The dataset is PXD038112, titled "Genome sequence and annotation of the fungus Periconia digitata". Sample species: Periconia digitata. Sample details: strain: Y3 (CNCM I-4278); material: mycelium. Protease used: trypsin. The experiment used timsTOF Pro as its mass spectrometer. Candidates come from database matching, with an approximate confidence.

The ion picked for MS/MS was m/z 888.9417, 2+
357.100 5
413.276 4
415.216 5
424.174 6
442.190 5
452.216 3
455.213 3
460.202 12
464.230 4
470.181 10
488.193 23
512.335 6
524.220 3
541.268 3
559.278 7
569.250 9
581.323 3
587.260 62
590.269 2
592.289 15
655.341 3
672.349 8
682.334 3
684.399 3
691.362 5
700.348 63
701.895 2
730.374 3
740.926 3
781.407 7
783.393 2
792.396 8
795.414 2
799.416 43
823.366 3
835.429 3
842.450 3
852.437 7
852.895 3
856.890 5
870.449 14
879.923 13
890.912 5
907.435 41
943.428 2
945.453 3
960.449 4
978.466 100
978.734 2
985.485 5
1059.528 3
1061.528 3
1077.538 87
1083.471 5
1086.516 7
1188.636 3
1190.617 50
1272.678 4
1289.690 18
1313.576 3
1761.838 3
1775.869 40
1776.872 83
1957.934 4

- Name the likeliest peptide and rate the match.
  DGDSLVLVADTVQDTTK (near certain)

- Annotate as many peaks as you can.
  {"y9": 978.47, "y10": 1077.54, "p": 1776.87, "b7": 700.35, "b6": 587.26, "y11": 1190.62, "b8": 799.42, "y8": 907.44, "b5": 488.19, "y12": 1289.69, "y5": 592.29, "b9": 870.45, "p-H2O(2+)": 879.92, "a5": 460.20, "b5-H2O": 470.18, "b6-H2O": 569.25, "y7": 792.40, "a7": 672.35, "b11": 1086.52, "b8-H2O": 781.41, "b9-H2O": 852.44, "y6": 691.36, "b10": 985.49, "int. DSLV": 415.22, "b4-H2O": 357.10, "y12-NH3": 1272.68, "y4": 464.23, "y9-H2O": 960.45, "int. SLVL": 413.28, "y10-H2O": 1059.53, "a9": 842.45, "b7-H2O": 682.33, "y13(2+)": 701.90}

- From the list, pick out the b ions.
  b5, b6, b7, b8, b9, b10 and b11.

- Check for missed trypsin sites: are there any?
  No missed sites.

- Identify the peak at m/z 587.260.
  Peak m/z 587.260 -> b6: the first 6 residues (DGDSLV), charge 1+.

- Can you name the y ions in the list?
  y4, y5, y6, y7, y8, y9, y10, y11, y12 and y13.